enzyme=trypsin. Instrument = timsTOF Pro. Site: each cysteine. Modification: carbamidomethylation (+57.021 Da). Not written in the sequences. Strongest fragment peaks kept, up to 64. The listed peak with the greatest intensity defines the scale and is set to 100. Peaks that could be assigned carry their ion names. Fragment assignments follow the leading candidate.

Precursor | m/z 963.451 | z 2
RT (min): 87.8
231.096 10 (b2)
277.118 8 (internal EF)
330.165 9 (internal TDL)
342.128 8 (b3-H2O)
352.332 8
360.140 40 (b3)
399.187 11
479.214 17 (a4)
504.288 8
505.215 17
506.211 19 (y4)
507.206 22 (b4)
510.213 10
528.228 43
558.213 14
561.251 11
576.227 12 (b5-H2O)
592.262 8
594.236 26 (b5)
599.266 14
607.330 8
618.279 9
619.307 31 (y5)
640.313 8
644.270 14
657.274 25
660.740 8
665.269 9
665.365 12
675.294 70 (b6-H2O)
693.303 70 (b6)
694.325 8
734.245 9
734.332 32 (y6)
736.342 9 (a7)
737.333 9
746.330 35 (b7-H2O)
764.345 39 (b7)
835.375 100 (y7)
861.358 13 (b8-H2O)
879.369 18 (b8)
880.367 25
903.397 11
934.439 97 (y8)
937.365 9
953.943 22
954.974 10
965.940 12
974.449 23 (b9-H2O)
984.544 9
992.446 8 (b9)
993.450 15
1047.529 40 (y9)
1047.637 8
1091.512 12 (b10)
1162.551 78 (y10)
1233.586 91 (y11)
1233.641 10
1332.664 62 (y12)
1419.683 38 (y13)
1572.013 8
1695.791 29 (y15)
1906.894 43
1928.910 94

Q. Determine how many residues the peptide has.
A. The peptide has 17 residues.

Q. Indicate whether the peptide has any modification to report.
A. No, none to report.

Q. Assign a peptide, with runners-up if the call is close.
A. TEEFSVADIVTDLDTDR, probability 0.99

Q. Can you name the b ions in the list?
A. b2, b3, b4, b5, b6, b7, b8, b9 and b10.

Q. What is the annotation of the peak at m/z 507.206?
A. The ion b4 gives the peak at m/z 507.206; it corresponds to the first 4 residues (TEEF), charge 1+.

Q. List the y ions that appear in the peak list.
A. y4, y5, y6, y7, y8, y9, y10, y11, y12, y13 and y15.